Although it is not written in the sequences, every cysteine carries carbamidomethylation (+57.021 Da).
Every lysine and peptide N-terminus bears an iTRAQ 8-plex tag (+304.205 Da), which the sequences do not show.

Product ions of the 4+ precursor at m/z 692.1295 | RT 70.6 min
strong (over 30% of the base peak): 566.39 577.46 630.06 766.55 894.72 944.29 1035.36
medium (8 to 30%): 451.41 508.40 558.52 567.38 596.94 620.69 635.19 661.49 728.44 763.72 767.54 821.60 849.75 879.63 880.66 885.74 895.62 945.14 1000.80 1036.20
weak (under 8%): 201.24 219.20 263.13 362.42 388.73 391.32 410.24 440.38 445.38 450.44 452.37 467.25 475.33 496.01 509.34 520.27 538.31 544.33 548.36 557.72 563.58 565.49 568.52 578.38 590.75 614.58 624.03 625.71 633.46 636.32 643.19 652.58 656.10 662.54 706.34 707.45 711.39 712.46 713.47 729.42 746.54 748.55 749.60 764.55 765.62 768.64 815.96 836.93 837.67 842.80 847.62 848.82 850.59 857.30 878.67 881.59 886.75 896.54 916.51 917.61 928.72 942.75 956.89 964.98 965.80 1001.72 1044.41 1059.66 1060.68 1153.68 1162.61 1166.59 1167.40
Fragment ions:
440.38: y5^2
445.38: b5^2
451.41: y1
452.37: y1 iso1
548.36: y2-18
566.39: y2
567.38: y2 iso1
577.46: b7^2
633.46: a3
661.49: b3 or b9^2
763.72: b11^2
766.55: y4
767.54: y4 iso1
879.63: y5
880.66: y5 iso1
885.74: b13-18^2
894.72: b13^2
944.29: b14^2
1000.80: b15^2
1035.36: b16-18^2
1153.68: b7
Sequence: VRTDITYPAGFM[+15.9949]DVISIDK, 99%
Mods: oxidation on M12; Elemental formula: C110[13C]14H201N29[15N]2O37S; Monoisotopic mass: 2764.4931 Da; Mass error: -1.5 ppm; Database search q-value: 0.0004; Source protein: Small ribosomal subunit protein eS4 (Rps4x, P62703); Position in protein: 76-94; Stretches of unproven order: V1-I5, T6-Y7, P8-F11, M12-D13, S16-I17

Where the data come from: In terms of species, the sample is from Rattus rattus. Sample details: material: INS-1E insulinoma cells; strain: INS-1E. Proteolysis: trypsin. Spectra from LTQ Orbitrap Velos, fragmentation method CID. Expect fragment mass errors of up to 0.5 m/z.